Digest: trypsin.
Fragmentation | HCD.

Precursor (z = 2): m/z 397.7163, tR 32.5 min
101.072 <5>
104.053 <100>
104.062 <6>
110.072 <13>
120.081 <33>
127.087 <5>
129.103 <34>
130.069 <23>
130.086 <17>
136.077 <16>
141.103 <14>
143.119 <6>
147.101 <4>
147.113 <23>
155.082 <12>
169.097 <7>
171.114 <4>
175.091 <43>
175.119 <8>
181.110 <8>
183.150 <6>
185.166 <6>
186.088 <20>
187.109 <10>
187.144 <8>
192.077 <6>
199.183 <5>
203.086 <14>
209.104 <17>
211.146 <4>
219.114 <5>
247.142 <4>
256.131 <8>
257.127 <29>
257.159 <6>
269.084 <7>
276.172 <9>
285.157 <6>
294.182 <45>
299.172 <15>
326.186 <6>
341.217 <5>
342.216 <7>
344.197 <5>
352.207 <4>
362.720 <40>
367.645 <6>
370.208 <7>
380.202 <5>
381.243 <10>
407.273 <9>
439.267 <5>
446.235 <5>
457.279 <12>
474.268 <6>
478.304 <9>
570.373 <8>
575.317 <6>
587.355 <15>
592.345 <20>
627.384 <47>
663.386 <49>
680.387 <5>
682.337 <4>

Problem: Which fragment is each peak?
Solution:
104.053: immonium M
120.081: immonium F
129.103: y1-H2O+
130.086: y1-NH3+
147.113: y1+
175.091: a2+
186.088: internal-AN
203.086: b2+
257.127: internal-ANA
276.172: y2-H2O+
294.182: y2+
299.172: internal-NAL
370.208: internal-ANAL
478.304: y4+
575.317: y5-NH3+
592.345: y5+
663.386: y6+

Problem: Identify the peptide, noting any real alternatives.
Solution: MANALFK
Reliability: almost certain, 99%

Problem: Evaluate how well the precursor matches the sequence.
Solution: Calculated m/z 397.7151 implies an error of +3.0 ppm.